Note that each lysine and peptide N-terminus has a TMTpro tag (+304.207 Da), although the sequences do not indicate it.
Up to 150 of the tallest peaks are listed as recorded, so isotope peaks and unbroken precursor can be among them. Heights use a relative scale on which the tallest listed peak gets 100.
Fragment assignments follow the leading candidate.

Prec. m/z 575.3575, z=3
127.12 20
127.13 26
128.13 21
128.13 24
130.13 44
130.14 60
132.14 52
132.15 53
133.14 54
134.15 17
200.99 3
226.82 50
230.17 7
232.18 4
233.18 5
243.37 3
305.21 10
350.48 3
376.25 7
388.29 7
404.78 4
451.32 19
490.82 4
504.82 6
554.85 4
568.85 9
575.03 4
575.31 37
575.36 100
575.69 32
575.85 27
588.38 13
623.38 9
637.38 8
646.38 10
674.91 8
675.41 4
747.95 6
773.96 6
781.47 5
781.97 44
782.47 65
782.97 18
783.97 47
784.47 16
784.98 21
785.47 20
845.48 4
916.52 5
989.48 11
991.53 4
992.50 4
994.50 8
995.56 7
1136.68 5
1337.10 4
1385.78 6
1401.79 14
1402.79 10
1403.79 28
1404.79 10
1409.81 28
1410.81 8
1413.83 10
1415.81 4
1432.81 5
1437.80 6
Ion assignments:
- y1, 451.32
- y2, 588.38
- y4, 845.48
- y5, 916.52
- y6^2, 674.91
- b1, 376.25
- b2^2, 404.78
- b4^2, 504.82
- b5, 1136.68
- b5^2, 568.85
- b6^2, 637.38
- precursor^3, 575.36
- cleaved tag, 305.21
- tag reporter, 127.12
- tag reporter, 127.13
- tag reporter, 128.13
- tag reporter, 128.13
- tag reporter, 130.13
- tag reporter, 130.14
- tag reporter, 132.14
- tag reporter, 132.15
- tag reporter, 133.14
- tag reporter, 134.15
- precursor^3 13C, 575.69
Top hit: AKAEQHK
Estimated confidence: 0.99
Formula: C58[13C]21H133N15[15N]6O20 | Precursor mass error: -3.2 ppm | Explained intensity: 50% | Bond coverage: 6 of 6 | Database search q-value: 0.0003 | Organism: Bdellovibrio bacteriovorus | Precursor neutral mass: 1723.051 Da | Order not shown by the fragments: none

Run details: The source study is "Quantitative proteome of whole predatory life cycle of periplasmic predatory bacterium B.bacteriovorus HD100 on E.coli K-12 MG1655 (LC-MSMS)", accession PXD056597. The sample analysed here came from Bdellovibrio bacteriovorus HD100. Experimental condition: strain: HD100 and K-12 MG1655; material: cell pellet; genotype: wild type; medium: Ca/HEPES buffer. Proteolysis: trypsin. MS instrument: Orbitrap Fusion Lumos.